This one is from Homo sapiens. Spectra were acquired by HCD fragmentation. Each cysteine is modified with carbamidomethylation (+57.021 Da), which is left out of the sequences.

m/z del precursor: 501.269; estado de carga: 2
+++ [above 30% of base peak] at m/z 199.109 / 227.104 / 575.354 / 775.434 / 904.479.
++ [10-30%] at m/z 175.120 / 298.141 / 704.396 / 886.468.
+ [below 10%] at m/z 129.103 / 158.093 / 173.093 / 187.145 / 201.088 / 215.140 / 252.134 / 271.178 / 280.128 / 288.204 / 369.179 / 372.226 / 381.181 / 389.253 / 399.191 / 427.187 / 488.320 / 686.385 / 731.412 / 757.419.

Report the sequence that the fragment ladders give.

The precursor has m/z 501.269 and charge 2+, which gives a neutral mass of 1000.523 Da.

y-ion ladder, read starting at the C-terminus, from H2O plus a proton (19.018):
y1 175.120: +156.102 = R
y2 288.204: +113.084 = L/I
y3 389.253: +101.049 = T
y4 488.320: +99.067 = V
y5 575.354: +87.034 = S
y6 704.396: +129.042 = E
y7 775.434: +71.038 = A
y8 904.479: +129.045 = E
From: last y ion; to: whole peptide (MH+); difference: 97.05 = P

b ions in order from the N-terminus, measured from a proton (1.007):
b2 227.104: +226.097 = perhaps E + P (order unknown)
b3 298.141: +71.037 = A
b4 427.187: +129.046 = E

The matched peptide is PEAESVTLR, calculated mass 1000.519 Da. Note that the steps do not separate L from I.

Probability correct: 0.99
Assignments:
y1-NH3+	158.093
int(EA-CO)	173.093
y1+	175.120
int(TL-CO)	187.145
a2+	199.109
int(EA)	201.088
int(TL)	215.140
b2+	227.104
y2-NH3+	271.178
b3-H2O+	280.128
y2+	288.204
b3+	298.141
y3-NH3+	372.226
y3+	389.253
a4+	399.191
b4+	427.187
y4+	488.320
y5+	575.354
y6-H2O+	686.385
y6+	704.396
y7-H2O+	757.419
y7+	775.434
y8-H2O+	886.468
y8+	904.479